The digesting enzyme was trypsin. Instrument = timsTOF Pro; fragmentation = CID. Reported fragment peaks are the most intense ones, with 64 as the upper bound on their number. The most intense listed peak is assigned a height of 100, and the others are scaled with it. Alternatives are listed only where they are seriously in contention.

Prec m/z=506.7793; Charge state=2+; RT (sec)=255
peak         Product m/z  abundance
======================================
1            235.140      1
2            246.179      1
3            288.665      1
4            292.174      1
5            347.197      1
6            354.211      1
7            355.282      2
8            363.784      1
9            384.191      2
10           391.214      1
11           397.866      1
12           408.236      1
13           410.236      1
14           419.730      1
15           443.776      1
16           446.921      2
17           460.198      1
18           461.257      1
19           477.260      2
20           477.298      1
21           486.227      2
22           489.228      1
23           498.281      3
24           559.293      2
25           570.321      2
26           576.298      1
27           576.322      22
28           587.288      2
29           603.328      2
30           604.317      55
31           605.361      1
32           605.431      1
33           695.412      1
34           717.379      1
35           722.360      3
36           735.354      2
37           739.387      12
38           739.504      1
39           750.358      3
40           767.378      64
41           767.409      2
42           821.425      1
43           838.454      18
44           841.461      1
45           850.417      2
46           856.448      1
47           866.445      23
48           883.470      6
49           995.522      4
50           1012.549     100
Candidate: RYANVYVK
Confidence in the match: confident, 99%
PTMs: none; Intensity explained: 84%; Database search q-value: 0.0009; Cleavage: one end was not made by the enzyme; Residues whose order the peaks leave open: A3-V5
Peak labels: y_2 = 246.179, a_2 = 292.174, y_6++ = 347.197, b_6++ = 384.191, a_5 = 576.322, b_5-NH3 = 587.288, b_5 = 604.317, a_6 = 739.387, b_6-NH3 = 750.358, b_6 = 767.378, a_7 = 838.454, y_7 = 856.448, b_7 = 866.445, parent = 1012.549